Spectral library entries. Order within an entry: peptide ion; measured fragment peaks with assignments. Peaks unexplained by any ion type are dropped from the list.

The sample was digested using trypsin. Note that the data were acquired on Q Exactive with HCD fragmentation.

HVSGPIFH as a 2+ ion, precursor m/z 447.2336
110.072	100 immonium H
120.081	48 immonium F
138.067	5 y1-H2O
156.077	72 y1
209.140	40 a2
237.135	24 b2
285.133	7 y2-H2O
303.146	21 y2
355.197	5 int(SGPI)
381.185	5 b4
591.327	9 b6
657.337	14 y6
738.394	5 b7
Match confidence: 95%

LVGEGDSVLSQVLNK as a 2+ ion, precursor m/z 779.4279
129.103	11 y1-H2O
130.086	3 y1-NH3
147.113	9 y1
159.077	4 int(GE-CO)
185.165	100 a2
187.072	10 int(GE)
213.160	39 b2
244.094	5 int(GEG)
244.130	4 y2-NH3
261.156	21 y2
270.182	19 b3
286.140	7 int(VGE)
329.183	3 int(LSQ)
359.118	8 int(GEGD)
371.230	6 a4
374.240	18 y3
399.225	5 b4
428.253	6 int(VLSQ)
473.309	12 y4
601.373	7 y5
640.296	5 b7-H2O
658.309	5 b7
688.401	32 y6
757.371	4 b8
801.483	35 y7
900.556	11 y8
987.584	18 y9
1102.608	8 y10
1159.636	28 y11
1288.670	4 y12
1289.668	5 y12 isotope
1327.684	3 y13-H2O
1345.698	46 y13
Match confidence: 99%

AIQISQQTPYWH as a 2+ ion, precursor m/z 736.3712
101.072	64 immonium Q
110.072	39 immonium H
136.076	100 immonium Y
156.077	36 y1
157.134	64 a2
159.092	34 immonium W
185.129	37 b2
313.188	95 b3
342.157	26 y2
447.203	12 int(PYW)
602.272	69 y4
635.306	19 y10-H2O^2
703.327	19 y5
814.355	12 y6-NH3
1046.469	60 y8
1159.553	27 y9
Match confidence: 99%